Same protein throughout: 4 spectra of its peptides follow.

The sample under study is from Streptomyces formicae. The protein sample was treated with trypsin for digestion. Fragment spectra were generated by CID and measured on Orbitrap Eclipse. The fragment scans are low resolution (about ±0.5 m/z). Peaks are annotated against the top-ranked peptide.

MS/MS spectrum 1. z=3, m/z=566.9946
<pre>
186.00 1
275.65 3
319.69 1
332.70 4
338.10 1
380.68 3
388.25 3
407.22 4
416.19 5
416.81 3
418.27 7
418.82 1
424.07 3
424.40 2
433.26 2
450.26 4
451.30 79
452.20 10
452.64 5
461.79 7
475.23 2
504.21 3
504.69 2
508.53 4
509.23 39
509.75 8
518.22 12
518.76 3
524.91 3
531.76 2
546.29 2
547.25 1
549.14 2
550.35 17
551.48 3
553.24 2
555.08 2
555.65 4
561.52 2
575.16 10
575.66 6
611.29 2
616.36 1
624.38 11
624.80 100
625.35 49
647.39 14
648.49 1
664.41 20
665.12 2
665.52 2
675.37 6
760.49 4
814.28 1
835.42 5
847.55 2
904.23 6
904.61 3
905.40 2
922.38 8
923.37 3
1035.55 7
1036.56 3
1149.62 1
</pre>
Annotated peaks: {"y1": 451.30, "y2": 550.35, "y2^2": 275.65, "y3": 664.41, "y3^2": 332.70, "b2": 546.29, "b3": 675.37, "b4": 835.42, "b4^2": 418.27, "b5": 922.38, "b5^2": 461.79, "b6": 1035.55, "b6^2": 518.22, "b7": 1149.62, "b7^2": 575.16, "b8^2": 624.80, "y4-NH3": 760.49, "b6-H2O^2": 509.23, "a3 or y3-NH3": 647.39, "y1 iso1": 452.20, "y2 iso1": 551.48, "b5 iso1": 923.37, "b6 iso1": 1036.56}
Matches:
#1 (tmtpro)-QIEC(cam)SLNVK(tmtpro) (99%)

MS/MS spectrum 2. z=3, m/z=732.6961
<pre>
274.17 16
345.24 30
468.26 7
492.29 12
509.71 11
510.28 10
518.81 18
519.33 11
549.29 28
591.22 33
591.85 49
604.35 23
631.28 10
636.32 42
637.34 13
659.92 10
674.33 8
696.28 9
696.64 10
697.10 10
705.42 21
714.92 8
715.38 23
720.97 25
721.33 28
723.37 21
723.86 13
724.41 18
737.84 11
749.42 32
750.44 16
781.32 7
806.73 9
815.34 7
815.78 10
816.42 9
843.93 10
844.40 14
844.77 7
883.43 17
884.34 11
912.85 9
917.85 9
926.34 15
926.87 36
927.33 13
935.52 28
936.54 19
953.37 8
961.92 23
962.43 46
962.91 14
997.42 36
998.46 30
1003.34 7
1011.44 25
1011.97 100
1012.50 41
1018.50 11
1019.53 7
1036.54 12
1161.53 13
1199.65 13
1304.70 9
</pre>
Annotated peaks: {"y2": 274.17, "y3": 345.24, "y4": 492.29, "y5": 549.29, "y7": 723.37, "y8": 883.43, "y9": 997.42, "y11^2": 631.28, "y12^2": 696.28, "b4": 749.42, "b6": 935.52, "b6^2": 468.26, "b7": 1036.54, "b8": 1199.65, "b10^2": 737.84, "b14^2": 926.87, "b15^2": 962.43, "b16^2": 1011.97, "b7-H2O": 1018.50, "b8-H2O^2": 591.22, "b12-H2O^2": 815.34, "b13-H2O^2": 843.93, "y6 or b3": 636.32, "b4 iso1": 750.44, "y8 iso1": 884.34, "b6 iso1": 936.54, "b7-H2O iso1": 1019.53}
Matches:
#1 (tmtpro)-MTVLGETYNC(cam)SSGFAVR (99%)

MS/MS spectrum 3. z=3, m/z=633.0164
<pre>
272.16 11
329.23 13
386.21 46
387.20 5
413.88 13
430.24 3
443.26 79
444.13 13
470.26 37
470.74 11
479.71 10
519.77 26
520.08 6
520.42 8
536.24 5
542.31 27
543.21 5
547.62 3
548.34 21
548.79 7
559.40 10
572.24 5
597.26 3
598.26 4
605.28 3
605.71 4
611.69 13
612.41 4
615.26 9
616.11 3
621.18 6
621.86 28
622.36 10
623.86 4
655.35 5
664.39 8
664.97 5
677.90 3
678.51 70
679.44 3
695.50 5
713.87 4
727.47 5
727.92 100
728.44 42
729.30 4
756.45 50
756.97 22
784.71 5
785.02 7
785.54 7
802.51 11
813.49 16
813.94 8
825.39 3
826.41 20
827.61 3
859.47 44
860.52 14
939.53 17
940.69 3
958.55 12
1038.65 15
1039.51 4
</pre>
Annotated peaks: {"y2": 272.16, "y3": 329.23, "y4": 386.21, "y5": 443.26, "y6": 542.31, "y7": 655.35, "y8": 802.51, "y9": 859.47, "y9^2": 430.24, "y10": 958.55, "y10^2": 479.71, "y11^2": 536.24, "b4": 695.50, "b5": 826.41, "b5^2": 413.88, "b6": 939.53, "b6^2": 470.26, "b7": 1038.65, "b7^2": 519.77, "b8^2": 548.34, "b9^2": 621.86, "b10^2": 678.51, "b11^2": 727.92, "b12^2": 756.45, "b13^2": 785.02, "b14^2": 813.49, "y4 iso1": 387.20, "y5 iso1": 444.13, "y6 iso1": 543.21, "y9 iso1": 860.52, "b6 iso1": 940.69, "b7 iso1": 1039.51}
Matches:
#1 (tmtpro)-VYGAMLVGM(ox)LVGGGPR (99%)

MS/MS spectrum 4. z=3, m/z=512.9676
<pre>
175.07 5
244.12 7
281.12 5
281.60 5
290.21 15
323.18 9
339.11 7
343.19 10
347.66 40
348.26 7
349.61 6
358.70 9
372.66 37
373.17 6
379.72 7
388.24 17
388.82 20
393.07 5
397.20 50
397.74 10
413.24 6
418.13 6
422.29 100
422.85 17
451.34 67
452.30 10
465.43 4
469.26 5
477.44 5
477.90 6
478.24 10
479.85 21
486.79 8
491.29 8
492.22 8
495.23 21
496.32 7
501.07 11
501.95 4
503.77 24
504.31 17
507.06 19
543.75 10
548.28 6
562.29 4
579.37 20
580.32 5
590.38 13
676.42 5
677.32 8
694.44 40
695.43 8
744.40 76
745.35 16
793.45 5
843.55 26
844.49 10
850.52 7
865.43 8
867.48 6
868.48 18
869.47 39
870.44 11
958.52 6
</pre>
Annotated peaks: {"y1": 451.34, "y2": 579.37, "y2^2": 290.21, "y3": 694.44, "y3^2": 347.66, "y4": 793.45, "y4^2": 397.20, "y6^2": 495.23, "b2": 491.29, "b3": 548.28, "b4^2": 323.18, "b5": 744.40, "b5^2": 372.66, "b6": 843.55, "b6^2": 422.29, "b7": 958.52, "b7^2": 479.85, "b8^2": 543.75, "y3-H2O": 676.42, "y4-H2O^2": 388.24, "b6-H2O^2": 413.24, "a1": 348.26, "precursor-H2O^3": 507.06, "y1 iso1": 452.30, "y2 iso1": 580.32, "y3 iso1": 695.43, "b5 iso1": 745.35, "b6 iso1": 844.49}
Matches:
#1 (tmtpro)-ADGPVVDQK(tmtpro) (99%)

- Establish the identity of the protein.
  Streptogrisin-C (Serine protease C) (SGPC) (KY5_0717, A0A291Q2M1).

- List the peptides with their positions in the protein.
  MTVLGETYNCSSGFAVR (45-61), ADGPVVDQK (142-150), VYGAMLVGMLVGGGPR (220-235), QIECSLNVK (251-259).

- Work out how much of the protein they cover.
  The sequence coverage is 51 of 284 residues, equal to 18%.